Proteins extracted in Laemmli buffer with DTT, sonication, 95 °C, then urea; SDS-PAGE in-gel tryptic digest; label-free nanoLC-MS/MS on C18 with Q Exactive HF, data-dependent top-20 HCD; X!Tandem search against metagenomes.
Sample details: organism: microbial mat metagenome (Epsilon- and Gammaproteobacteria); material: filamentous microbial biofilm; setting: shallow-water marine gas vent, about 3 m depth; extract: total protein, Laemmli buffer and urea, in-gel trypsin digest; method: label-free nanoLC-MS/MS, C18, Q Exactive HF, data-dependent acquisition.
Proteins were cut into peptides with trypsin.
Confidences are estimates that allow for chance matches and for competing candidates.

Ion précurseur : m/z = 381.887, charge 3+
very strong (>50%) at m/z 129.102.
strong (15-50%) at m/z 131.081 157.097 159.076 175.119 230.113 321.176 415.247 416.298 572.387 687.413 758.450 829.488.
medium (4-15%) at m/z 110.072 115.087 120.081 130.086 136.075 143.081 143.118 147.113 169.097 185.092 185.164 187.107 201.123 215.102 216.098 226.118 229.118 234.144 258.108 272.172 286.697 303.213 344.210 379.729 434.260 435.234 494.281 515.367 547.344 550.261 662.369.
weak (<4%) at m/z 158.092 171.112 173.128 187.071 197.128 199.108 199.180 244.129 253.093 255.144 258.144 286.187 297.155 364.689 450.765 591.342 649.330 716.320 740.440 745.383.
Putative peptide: GVSAAADGVIKR (prob. 99%)
Mods: none
Chemical formula: C48H86N16O16
Calculated monoisotopic mass: 1142.6408 Da
Backbone bonds with an ion: 10 of 11
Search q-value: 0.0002
Precursor neutral mass: 1142.639 Da
Order taken from the database: G1-V2
Assignments: 129.102: a2 | 572.387: y5 | 687.413: y6 | 159.076: internal SA | 131.081: internal SA-CO | 758.450: y7 | 230.113: internal SAA | 415.247: y8++ | 175.119: y1 | 829.488: y8 | 157.097: b2 | 416.298: y3 | 379.729: y7++ | 286.697: y5++ | 143.081: internal AA | 115.087: internal AA-CO | 344.210: y6++ | 494.281: y10++ | 303.213: y2 | 187.107: internal VS | 226.118: b3-H2O | 169.097: internal VS-H2O | 258.108: internal AAD | 515.367: y4 | 244.129: b3 | 258.144: internal VSA | 450.765: y9++ | 286.187: y2-NH3 | 297.155: b4-H2O | 187.071: internal AD | 158.092: y1-NH3 | 740.440: y7-H2O